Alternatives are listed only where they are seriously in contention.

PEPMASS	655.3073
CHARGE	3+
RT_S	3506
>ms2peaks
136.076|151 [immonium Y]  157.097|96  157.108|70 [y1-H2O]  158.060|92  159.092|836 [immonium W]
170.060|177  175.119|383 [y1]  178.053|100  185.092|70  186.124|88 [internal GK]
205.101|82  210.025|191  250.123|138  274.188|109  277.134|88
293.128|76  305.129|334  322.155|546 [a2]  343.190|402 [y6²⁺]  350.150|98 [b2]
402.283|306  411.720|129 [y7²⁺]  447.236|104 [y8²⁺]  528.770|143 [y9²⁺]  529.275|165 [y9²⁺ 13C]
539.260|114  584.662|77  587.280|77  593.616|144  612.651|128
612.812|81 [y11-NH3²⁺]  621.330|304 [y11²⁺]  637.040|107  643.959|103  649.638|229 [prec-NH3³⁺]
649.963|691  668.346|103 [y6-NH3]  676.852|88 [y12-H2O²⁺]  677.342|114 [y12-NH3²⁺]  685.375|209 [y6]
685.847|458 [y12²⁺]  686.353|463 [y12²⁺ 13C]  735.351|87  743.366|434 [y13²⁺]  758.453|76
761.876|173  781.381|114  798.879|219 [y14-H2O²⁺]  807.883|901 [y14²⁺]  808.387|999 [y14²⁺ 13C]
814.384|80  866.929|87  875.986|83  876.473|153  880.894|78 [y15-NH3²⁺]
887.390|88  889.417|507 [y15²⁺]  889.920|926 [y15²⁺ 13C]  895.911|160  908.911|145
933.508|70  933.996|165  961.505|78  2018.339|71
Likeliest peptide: WYEDEGKYAHPEAGRR, near certain, 99%
Mods: none; Calculated monoisotopic mass: 1962.8973 Da; Share of listed intensity explained: 65%; Bonds covered: 10 of 15; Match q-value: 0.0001; Measured neutral mass: 1962.900 Da

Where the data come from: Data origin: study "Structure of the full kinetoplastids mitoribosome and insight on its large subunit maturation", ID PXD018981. The study's record names Leishmania tarentolae and Trypanosoma cruzi cruzi. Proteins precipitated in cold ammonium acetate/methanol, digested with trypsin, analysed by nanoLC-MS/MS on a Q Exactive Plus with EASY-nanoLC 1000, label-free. Peptides were produced with trypsin as the protease.